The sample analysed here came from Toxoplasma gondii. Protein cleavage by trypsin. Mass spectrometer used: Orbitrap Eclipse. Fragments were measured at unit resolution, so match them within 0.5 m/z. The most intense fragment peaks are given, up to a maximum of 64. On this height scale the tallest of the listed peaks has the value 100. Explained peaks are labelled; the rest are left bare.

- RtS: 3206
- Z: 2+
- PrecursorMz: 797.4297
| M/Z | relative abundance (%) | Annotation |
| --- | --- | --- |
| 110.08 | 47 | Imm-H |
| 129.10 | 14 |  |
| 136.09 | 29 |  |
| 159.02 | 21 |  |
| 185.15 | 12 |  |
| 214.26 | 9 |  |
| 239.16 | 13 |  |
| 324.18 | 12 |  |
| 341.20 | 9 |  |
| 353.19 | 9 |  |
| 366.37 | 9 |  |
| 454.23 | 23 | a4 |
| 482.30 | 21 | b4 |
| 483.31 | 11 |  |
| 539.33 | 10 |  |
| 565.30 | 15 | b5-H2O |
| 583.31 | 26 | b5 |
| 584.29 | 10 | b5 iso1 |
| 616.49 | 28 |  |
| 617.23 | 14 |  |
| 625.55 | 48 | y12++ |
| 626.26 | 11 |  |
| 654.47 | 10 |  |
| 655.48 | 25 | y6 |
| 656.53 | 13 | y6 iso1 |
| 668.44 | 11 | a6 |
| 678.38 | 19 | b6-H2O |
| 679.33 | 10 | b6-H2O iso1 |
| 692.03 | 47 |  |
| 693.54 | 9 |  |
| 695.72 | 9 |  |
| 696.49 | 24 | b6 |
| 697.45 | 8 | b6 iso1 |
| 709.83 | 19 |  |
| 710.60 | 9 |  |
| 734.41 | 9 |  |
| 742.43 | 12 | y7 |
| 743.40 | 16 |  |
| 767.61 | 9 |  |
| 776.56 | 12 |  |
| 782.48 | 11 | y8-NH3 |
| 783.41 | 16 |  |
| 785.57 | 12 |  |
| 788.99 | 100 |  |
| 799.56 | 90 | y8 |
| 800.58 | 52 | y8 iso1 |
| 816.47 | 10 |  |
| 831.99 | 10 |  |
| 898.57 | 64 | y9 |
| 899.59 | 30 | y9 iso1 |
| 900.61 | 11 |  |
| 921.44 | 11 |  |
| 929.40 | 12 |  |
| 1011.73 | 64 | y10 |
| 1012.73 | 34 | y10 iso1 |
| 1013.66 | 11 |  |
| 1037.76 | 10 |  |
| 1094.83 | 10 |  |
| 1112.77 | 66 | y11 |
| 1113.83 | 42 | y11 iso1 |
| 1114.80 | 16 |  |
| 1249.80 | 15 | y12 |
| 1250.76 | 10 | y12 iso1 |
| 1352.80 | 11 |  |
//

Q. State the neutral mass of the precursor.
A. From (m/z − 1.00728) × 2 we get 1592.845 Da.

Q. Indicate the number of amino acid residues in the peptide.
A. A total of 15 residues.

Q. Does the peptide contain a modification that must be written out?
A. No reportable modification.

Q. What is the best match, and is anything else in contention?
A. SAWHTLVGSPAAQLR, 0.99

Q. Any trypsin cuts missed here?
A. None present.